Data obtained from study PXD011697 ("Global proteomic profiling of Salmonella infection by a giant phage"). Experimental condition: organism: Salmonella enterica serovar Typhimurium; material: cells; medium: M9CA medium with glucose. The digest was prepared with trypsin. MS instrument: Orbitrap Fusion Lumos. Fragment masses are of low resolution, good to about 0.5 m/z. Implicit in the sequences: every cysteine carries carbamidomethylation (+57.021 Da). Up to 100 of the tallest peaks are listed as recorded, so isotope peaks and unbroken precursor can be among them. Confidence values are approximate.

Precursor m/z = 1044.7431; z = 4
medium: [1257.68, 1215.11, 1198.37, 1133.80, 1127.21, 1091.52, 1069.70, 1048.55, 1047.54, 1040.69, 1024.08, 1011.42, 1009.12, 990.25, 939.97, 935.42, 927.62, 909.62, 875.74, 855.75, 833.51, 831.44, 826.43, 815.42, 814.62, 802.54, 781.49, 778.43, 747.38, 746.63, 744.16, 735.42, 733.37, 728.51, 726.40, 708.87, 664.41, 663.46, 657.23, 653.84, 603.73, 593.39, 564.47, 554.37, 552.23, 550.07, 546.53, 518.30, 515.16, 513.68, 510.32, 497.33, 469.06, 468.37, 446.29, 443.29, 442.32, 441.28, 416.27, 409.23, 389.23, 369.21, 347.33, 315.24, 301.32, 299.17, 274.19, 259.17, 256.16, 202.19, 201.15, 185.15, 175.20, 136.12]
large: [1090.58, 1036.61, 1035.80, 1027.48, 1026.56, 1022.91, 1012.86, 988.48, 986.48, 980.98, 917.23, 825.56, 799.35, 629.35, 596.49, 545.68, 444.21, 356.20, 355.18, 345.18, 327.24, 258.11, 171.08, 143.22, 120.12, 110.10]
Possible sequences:
1. VASGEAGGITQHIGAYHVETDNGMITFLDTPGHAAFTSM(ox)R - secure, 99%
Modifications: oxidation on M39
Formula: C180H275N51O60S2
Monoisotopic mass: 4174.9477 Da
Precursor error: -1.0 ppm
Bond coverage: 16 of 39
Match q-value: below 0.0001
Neutral mass: 4174.943 Da
Stretches of unproven order: V1-A2, I9-H17, V18-T20, N22-L28, D29-T30, P31-H33, S38-M39
Marked peaks:
| m/z | ion |
|---|---|
| 175.20 | y1 +R |
| 409.23 | y3 +SM(ox) |
| 510.32 | y4 +T |
| 657.23 | y5 +F |
| 799.35 | y7 +AA |
| 1090.58 | y10 +PGH |
| 653.84 | y12++ +DT |
| 171.08 | b2 +VA |
| 258.11 | b3 +S |
| 315.24 | b4 +G |
| 444.21 | b5 +E |
| 515.16 | b6 +A |
| 629.35 | b8 +GG |
| 825.56 | b17++ |
| 990.25 | b20++ +VET |
| 1047.54 | b21++ +D |
| 110.10 | imm H |
| 120.12 | imm F |
| 136.12 | imm Y |
| 1091.52 | y10 isotope |